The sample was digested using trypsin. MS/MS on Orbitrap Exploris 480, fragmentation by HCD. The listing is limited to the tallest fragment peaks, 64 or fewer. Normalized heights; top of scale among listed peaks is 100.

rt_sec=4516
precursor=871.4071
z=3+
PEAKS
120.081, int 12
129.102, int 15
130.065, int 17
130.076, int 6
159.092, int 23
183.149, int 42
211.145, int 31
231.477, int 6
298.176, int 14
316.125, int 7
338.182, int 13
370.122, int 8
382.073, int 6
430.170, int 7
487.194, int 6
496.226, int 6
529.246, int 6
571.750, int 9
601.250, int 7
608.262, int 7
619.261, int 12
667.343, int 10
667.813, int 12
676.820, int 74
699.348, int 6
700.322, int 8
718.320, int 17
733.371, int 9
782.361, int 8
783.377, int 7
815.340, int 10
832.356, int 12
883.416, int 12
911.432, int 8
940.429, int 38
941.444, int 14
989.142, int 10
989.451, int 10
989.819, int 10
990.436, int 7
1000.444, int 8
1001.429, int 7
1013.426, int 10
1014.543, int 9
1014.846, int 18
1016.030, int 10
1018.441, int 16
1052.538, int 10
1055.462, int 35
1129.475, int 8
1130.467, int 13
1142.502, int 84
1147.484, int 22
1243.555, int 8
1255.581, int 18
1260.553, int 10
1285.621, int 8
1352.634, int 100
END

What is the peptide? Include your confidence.
#1 SATC(+57.02)AQVNWEIPLSN(+0.98)GTDVTEYR (0.99)

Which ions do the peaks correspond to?
y12 1352.634; y10 1142.502; y12++ 676.820; int IP-CO 183.149; y8 940.429; y9 1055.462; int IP 211.145; imm(W) 159.092; b10 1147.484; y11 1255.581; b7 718.320; b9 1018.441; int PLS 298.176; b10-NH3 1130.467; y2 338.182; b8 832.356; y7 883.416; b6 619.261; y12-H2O++ 667.813; b11 1260.553; b8-NH3 815.340; y5 667.343; y13++ 733.371; y10++ 571.750; b10-H2O 1129.475; b11-NH3 1243.555; b9-H2O 1000.444; y6 782.361; b6-H2O 601.250; int NWE 430.170; b9-NH3 1001.429

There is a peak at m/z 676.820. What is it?
The ion observed at m/z 676.820 is y12++. It represents the last 12 residues (PLSNGTDVTEYR), charge 2+.

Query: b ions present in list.
b6, b7, b8, b9, b10 and b11.